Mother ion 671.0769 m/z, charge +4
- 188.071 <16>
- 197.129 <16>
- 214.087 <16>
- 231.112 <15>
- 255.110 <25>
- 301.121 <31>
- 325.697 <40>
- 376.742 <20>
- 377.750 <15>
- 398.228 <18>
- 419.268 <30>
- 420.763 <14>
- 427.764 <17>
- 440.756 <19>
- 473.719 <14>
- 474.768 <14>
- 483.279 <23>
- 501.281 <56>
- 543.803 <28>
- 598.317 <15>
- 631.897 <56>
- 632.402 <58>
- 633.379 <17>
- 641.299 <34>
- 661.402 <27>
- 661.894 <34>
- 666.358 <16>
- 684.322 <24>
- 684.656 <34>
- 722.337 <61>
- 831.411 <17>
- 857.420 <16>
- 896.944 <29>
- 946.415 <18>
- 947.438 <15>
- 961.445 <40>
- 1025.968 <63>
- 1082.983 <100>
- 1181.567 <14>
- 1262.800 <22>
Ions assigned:
831.411  b14²⁺
896.944  b15²⁺ +M
961.445  b16²⁺ +E
641.299  b16³⁺
1025.968  b17²⁺ +E
684.322  b17³⁺
1082.983  b18²⁺ +N
722.337  b18³⁺
1181.567  b20-NH3²⁺
684.656  b17³⁺ isotope
Proposed sequence: GYIKRITNDAREDEMEENLTQVG
Match probability: 60%
Could also be: another sequence or form, 40%

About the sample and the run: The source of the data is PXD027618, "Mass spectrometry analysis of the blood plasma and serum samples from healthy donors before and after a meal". In terms of species, the sample is from Homo sapiens. Healthy donors gave serum before a meal and 3, 5, 7 and 9 h after a meal to follow how microbiota-derived (non-human) peptides in the bloodstream change over time after food intake. Serum peptidomes were searched against a combined human and human-microbiota protein database. Sample conditions: material: blood serum; clinical group: healthy; extract: endogenous peptides (below 10 kDa ultrafiltrate, C18 desalted). No protease digestion was performed before the peptides were measured. For these measurements the instrument was Q Exactive HF.